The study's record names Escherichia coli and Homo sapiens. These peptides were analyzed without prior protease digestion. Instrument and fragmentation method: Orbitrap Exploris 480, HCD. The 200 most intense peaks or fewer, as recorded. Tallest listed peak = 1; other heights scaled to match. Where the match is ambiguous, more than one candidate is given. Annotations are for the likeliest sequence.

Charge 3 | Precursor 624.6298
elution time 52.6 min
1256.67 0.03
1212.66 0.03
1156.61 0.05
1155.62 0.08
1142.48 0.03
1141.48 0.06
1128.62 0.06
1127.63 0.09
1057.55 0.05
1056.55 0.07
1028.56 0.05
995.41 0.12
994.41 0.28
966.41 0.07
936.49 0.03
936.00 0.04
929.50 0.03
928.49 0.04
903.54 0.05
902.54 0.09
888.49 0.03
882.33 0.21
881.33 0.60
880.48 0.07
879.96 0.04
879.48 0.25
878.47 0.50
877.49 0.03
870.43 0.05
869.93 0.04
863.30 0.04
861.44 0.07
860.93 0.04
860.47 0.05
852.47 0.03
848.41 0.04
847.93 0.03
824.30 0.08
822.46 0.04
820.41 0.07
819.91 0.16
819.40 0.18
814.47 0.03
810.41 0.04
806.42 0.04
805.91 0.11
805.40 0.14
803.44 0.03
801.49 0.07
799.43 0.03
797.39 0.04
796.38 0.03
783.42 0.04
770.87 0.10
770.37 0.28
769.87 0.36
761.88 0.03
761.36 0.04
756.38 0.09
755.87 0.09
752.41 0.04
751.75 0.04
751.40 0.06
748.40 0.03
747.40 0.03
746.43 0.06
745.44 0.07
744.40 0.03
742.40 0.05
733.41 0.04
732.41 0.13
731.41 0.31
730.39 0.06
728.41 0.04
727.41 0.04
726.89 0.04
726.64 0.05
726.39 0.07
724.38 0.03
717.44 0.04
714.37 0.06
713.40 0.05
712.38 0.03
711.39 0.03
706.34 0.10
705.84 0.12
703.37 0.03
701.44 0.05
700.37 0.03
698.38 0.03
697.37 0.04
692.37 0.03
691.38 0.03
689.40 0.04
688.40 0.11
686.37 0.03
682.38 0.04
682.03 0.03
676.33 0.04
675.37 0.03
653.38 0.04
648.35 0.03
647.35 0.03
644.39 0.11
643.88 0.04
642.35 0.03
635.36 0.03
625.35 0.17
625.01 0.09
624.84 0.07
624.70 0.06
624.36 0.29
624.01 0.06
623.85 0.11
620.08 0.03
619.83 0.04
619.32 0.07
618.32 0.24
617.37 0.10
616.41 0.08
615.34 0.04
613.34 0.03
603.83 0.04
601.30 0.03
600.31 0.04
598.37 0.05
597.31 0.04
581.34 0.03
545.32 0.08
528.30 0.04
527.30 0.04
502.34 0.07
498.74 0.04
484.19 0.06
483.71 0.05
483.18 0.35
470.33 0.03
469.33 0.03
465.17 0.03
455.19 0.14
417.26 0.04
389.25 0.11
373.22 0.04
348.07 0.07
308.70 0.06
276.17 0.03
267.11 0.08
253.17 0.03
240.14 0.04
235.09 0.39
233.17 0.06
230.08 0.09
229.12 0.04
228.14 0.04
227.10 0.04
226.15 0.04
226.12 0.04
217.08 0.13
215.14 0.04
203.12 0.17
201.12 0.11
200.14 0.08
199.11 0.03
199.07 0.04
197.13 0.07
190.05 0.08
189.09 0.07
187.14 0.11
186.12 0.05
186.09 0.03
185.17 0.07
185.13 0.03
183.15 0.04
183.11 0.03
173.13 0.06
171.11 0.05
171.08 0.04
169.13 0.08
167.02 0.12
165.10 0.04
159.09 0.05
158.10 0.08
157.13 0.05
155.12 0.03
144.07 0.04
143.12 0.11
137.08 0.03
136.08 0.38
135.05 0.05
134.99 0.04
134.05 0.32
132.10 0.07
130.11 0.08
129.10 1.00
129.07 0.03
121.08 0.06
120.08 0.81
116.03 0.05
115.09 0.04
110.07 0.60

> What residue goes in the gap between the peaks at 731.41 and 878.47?
gap=147.06; residue=phenylalanine (F); residue mass=147.07

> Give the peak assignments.
134.05 = y1, 235.09 = y2, 618.32 = y5, 731.41 = y6, 878.47 = y7, 217.08 = b2, 483.18 = b4, 881.33 = b8, 994.41 = b9, 1141.48 = b10, 705.84 = b12^2, 769.87 = b13^2, 819.40 = b14^2, 116.03 = y1-H2O, 600.31 = y5-H2O, 601.30 = y5-NH3, 713.40 = y6-H2O, 860.47 = y7-H2O, 861.44 = y7-NH3, 199.07 = b2-H2O, 465.17 = b4-H2O, 761.36 = b13-NH3^2, 189.09 = a2, 455.19 = a4, 966.41 = a9, 143.12 = internal GI-CO, 171.11 = internal GI, 173.13 = internal VT-CO, 183.11 = internal VT-H2O, 199.11 = internal PE-CO, 200.14 = internal QV-CO, 201.12 = internal VT, 227.10 = internal PE, 228.14 = internal QV, 267.11 = internal EH, 417.26 = internal FIR, 545.32 = internal FIRQ, 110.07 = H immonium, 120.08 = F immonium, 121.08 = F immonium isotope, 135.05 = y1 isotope, 619.32 = y5 isotope, 706.34 = b12^2 isotope, 732.41 = y6 isotope, 733.41 = y6 2nd isotope, 770.37 = b13^2 isotope, 770.87 = b13^2 2nd isotope, 819.91 = b14^2 isotope, 820.41 = b14^2 2nd isotope, 879.48 = y7 isotope, 880.48 = y7 2nd isotope, 882.33 = b8 isotope, 995.41 = b9 isotope, 1142.48 = b10 isotope

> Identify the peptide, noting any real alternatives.
DTEHPEDGIFIRQVTD - high, 99%

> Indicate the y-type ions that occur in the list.
y1, y2, y5, y6 and y7.